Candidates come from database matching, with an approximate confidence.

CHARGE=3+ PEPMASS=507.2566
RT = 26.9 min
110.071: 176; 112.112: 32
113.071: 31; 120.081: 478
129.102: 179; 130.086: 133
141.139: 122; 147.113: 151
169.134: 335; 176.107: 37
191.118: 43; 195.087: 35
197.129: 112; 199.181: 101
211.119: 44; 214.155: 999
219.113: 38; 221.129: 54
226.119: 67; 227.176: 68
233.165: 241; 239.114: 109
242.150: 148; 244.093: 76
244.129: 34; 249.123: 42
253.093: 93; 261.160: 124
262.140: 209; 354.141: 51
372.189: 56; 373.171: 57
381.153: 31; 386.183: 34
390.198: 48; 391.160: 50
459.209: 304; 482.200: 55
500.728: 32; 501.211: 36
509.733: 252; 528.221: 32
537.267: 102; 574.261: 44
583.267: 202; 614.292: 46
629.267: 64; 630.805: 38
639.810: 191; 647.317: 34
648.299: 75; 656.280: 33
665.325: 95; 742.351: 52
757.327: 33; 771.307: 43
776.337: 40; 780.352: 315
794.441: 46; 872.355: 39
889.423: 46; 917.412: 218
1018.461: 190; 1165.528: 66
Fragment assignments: y1 +K = 147.113, y2 +D = 262.140, y3 +Q = 390.198, y4 +F = 537.267, y5 +Q = 665.325, y6 +D = 780.352, y7 +H = 917.412, y7^2+ = 459.209, y8 +T = 1018.461, y8^2+ = 509.733, y9 +F = 1165.528, y9^2+ = 583.267, y10^2+ +L = 639.810, b2 +[+57.0215]-AL = 242.150, y1-H2O = 129.102, y1-NH3 = 130.086, y2-H2O = 244.129, y3-H2O = 372.189, y3-NH3 = 373.171, y5-H2O = 647.317, y5-NH3 = 648.299, y8-H2O^2+ = 500.728, y9-H2O^2+ = 574.261, y10-H2O^2+ = 630.805, a2 = 214.155, int LL-CO = 199.181, int TH-CO = 211.119, int FT-CO = 221.129, int LL = 227.176, int LF-CO = 233.165, int TH = 239.114, int DQ = 244.093, int FT = 249.123, int HD = 253.093, int LF = 261.160, int THD = 354.141, int HDQ = 381.153, int FTH = 386.183, int DQF = 391.160, int THDQ = 482.200, int FTHD = 501.211, int HDQF = 528.221, imm H = 110.071, imm F = 120.081
Assignment: [+57.0215]-ALLFTHDQFQDK 70%

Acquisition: The peptides come from proteins digested with trypsin. Source instrument: Q Exactive.